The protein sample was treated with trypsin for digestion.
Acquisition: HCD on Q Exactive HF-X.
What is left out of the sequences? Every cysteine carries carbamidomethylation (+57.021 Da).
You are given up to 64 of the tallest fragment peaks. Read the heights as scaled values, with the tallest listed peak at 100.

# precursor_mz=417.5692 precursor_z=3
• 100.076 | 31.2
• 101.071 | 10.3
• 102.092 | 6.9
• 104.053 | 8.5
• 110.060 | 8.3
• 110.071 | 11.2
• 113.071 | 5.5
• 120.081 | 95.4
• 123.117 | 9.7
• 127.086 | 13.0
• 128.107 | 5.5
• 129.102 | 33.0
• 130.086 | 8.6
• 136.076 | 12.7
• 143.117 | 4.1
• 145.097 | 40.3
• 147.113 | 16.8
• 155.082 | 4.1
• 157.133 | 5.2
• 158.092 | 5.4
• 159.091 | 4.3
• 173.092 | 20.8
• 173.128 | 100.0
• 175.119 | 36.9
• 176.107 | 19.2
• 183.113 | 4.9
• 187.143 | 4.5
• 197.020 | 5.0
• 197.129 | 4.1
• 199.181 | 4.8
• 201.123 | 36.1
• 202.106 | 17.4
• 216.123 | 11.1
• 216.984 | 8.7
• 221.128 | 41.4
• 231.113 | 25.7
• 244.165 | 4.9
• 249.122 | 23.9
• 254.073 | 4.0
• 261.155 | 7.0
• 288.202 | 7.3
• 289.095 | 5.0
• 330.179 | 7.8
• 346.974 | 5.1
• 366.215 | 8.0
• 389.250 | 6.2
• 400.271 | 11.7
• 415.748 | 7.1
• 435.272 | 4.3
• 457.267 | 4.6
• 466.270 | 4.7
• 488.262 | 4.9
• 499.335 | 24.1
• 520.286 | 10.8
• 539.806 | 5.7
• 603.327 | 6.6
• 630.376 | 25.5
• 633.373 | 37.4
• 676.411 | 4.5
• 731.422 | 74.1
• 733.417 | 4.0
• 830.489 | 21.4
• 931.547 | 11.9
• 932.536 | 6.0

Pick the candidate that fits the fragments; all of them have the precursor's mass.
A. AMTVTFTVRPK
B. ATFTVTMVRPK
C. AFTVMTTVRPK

Result: B, ATFTVTMVRPK. The number of matched b and y ions is 4 for A, 13 for B and 6 for C.

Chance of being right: 99%
What each peak is: immonium M (104.053), immonium F (120.081), y1-H2O (129.102), y1-NH3 (130.086), a2 (145.097), y1 (147.113), b2-H2O (155.082), b2 (173.092), y2 (244.165), y6²⁺ (366.215), y3 (400.271), y7²⁺ (415.748), y8-H2O²⁺ (457.267), y8²⁺ (466.270), internal TMVR (488.262), y4 (499.335), y9²⁺ (539.806), y5 (630.376), y6 (731.422), y7 (830.489), y8 (931.547)